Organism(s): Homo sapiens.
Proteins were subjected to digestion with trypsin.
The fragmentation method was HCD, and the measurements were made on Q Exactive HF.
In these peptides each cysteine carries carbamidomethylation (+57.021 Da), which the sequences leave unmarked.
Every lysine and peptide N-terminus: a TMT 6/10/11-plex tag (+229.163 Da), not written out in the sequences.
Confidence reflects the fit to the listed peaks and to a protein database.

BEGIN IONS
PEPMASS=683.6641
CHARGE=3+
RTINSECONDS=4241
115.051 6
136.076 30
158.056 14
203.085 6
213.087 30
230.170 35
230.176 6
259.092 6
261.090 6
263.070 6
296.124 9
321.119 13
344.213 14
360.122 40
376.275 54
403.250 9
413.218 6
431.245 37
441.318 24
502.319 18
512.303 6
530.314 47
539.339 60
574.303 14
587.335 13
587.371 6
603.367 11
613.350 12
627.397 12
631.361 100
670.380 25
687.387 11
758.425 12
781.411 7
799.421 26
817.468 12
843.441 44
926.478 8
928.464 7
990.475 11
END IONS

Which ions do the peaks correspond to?
y1 +K at 376.28 | y2 +Y at 539.34 | y3 +M at 670.38 | y4 +E at 799.42 | y5 +E at 928.46 | b1 +N at 344.21 | b2 +S at 431.25 | b3 +V at 530.31 | b4 +T at 631.36 | b6 +PD at 843.44 | b7 +M(+15.99) at 990.48 | y4-H2O at 781.41 | b3-H2O at 512.30 | b4-H2O at 613.35 | b7-CH4SO at 926.48 | a2 at 403.25 | a3 at 502.32 | a4 at 603.37 | PD internal at 213.09 | EE internal at 259.09 | ME internal at 261.09 | DM(+15.99) internal at 263.07 | PDM(+15.99) internal at 360.12 | imm Y at 136.08 | cleaved tag at 230.17

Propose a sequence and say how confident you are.
1. NSVTPDM(+15.99)MEEMYK: 0.95
2. NSVTPDMM(+15.99)EEMYK: 0.05
Further peaks fit a co-eluting peptide: AASDIAMTELPPTHPIR (3+), giving b4 at 574.30 | b5 at 687.39 | b6 at 758.43 | y7 at 817.47